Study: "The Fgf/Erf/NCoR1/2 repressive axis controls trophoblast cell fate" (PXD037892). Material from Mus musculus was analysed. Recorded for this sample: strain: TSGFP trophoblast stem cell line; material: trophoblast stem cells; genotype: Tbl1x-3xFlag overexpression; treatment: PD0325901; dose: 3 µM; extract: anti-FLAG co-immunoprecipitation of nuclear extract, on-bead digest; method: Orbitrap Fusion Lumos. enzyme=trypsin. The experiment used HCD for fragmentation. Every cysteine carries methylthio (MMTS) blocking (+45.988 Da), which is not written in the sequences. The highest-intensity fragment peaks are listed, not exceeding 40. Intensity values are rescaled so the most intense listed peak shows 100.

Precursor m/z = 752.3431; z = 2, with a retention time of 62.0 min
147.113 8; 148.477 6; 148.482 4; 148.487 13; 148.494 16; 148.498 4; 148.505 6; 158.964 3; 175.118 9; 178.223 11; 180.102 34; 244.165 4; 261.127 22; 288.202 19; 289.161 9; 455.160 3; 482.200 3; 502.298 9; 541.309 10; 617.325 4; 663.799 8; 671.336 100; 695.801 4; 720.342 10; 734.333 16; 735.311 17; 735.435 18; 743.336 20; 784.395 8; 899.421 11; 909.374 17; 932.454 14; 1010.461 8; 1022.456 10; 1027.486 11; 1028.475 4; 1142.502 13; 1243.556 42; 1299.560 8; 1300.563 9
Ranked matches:
1. IM(ox)TDQDQDGSHIK [near certain]
Modified residues: oxidation on M2
Elemental formula: C60H98N18O25S
Theoretical neutral mass: 1502.6671 Da
Share of listed intensity explained: 32%
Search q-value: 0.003
Cleavage: one end was not made by the enzyme
Interpreted peaks:
- y1, 147.113
- b2, 261.127
- y5, 541.309
- y12-CH4SO^2+, 663.799
- y12^2+, 695.801
- precursor-CH4SO^2+, 720.342
- precursor-H2O^2+, 743.336
- y7, 784.395
- y8, 899.421
- y9-NH3, 1010.461
- y9, 1027.486
- y10, 1142.502
- y11, 1243.556